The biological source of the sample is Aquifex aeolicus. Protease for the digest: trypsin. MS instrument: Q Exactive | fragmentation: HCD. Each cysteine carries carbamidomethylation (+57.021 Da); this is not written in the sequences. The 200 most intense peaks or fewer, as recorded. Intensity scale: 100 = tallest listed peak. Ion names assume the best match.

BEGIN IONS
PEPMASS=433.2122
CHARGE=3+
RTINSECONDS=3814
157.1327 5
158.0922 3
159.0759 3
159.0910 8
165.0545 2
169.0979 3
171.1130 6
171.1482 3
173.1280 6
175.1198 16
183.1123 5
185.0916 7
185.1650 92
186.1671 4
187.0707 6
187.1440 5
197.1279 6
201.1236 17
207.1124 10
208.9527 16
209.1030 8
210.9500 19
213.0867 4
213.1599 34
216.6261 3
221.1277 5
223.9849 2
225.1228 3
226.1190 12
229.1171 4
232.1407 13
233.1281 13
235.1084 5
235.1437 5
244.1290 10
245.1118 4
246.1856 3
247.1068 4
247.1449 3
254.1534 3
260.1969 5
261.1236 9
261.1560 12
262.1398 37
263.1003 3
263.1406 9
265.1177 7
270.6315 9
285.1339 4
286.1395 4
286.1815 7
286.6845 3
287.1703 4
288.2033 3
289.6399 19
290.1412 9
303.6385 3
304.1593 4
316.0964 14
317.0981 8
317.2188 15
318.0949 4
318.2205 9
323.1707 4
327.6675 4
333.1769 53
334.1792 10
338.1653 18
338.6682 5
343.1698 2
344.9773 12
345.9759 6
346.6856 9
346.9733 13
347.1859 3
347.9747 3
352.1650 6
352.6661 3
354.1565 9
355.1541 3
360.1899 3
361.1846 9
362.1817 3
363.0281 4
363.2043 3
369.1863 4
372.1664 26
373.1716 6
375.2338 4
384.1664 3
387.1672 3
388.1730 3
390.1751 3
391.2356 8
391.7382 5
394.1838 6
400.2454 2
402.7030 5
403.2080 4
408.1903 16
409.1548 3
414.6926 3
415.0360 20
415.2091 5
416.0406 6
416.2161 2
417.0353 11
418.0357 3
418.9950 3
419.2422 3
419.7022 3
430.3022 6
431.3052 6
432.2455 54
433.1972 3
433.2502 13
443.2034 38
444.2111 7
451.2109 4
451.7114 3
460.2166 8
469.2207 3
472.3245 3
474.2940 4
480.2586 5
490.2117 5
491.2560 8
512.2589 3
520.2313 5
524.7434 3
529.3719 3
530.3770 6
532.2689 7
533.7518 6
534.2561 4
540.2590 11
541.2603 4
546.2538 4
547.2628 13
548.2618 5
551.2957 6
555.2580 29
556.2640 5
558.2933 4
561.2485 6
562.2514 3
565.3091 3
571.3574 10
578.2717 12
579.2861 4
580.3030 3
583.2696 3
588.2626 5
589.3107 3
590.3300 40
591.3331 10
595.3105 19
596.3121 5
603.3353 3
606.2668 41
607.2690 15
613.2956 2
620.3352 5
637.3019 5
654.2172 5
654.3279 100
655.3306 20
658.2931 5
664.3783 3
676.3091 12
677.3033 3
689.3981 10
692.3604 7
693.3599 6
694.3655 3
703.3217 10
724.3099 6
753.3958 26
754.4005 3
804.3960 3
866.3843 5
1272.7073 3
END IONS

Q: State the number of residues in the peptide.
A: Number of residues: 11.

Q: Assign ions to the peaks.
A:
y2 +DK 262.14
y3 +A 333.18
y4²⁺ +V 216.63
y5 +Y 595.31
y6 +P 692.36
y6²⁺ 346.69
y9²⁺ +HAY 532.27
b2 +SF 235.11
b3 +H 372.17
b4 +A 443.20
b5 +Y 606.27
b5²⁺ 303.64
b6 +P 703.32
b6²⁺ 352.17
b7 +Y 866.38
y2-H2O 244.13
y2-NH3 245.11
y7-NH3²⁺ 419.70
b3-H2O 354.16
b5-H2O 588.26
a2 207.11
a4 415.21
a5 578.27
int(VAD) 286.14
int(YVA) 334.18
int(PYV) 360.19
int(HAYP) 469.22
int(PYVAD) 546.25
y2 iso1 263.14
y6²⁺ iso1 347.19
b6²⁺ iso1 352.67
b3 iso1 373.17
a4 iso1 416.22
b4 iso1 444.21
y5 iso1 596.31
b5 iso1 607.27

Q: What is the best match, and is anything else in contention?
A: SFHAYPYVADK
Probability: 99%